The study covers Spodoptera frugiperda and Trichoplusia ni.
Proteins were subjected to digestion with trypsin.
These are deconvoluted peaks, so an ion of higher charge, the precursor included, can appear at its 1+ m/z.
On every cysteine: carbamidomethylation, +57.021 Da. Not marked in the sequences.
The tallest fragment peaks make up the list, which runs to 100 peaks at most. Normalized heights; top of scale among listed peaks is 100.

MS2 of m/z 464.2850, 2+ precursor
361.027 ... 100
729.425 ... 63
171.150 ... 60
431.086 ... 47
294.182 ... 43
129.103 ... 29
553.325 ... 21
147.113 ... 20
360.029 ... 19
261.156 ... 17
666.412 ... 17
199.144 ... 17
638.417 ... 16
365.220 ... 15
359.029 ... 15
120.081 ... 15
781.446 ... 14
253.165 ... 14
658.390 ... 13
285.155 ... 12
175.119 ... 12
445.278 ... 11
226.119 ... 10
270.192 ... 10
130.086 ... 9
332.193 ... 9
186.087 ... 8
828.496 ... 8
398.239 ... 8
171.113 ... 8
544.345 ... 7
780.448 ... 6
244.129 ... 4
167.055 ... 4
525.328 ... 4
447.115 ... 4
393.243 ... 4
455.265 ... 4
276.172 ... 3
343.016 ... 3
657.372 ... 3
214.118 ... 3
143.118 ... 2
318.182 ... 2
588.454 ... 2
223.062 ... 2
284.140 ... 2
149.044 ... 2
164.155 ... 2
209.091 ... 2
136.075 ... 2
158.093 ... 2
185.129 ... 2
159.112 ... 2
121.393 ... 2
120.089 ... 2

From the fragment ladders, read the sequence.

The precursor sits at m/z 464.2850 with charge 2+, so the neutral mass is 926.555 Da.

Starting from water plus a proton (19.018), the y series reads from the C-terminus:
y1 147.113: +128.095 = K
y2 261.156: +114.043 = N
y3 332.193: +71.037 = A
y4 445.278: +113.085 = L/I
y5 544.345: +99.067 = V
y6 658.390: +114.045 = N
y7 729.425: +71.035 = A
y8 828.496: +99.071 = V
From the end of the y ladder to the whole peptide (MH+): 99.07 = V

The peptide VVANVLANK is the match, with a theoretical mass of 926.555 Da. The mass differences alone cannot distinguish L from I.

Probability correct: 0.99
Marked peaks: [(129.103, "y1-H2O+"), (130.086, "y1-NH3+"), (147.113, "y1+"), (171.150, "a2+"), (199.144, "b2+"), (244.129, "y2-NH3+"), (261.156, "y2+"), (285.155, "int VAN"), (332.193, "y3+"), (365.220, "y7++"), (398.239, "int ANVL"), (445.278, "y4+"), (544.345, "y5+"), (658.390, "y6+"), (729.425, "y7+"), (828.496, "y8+")]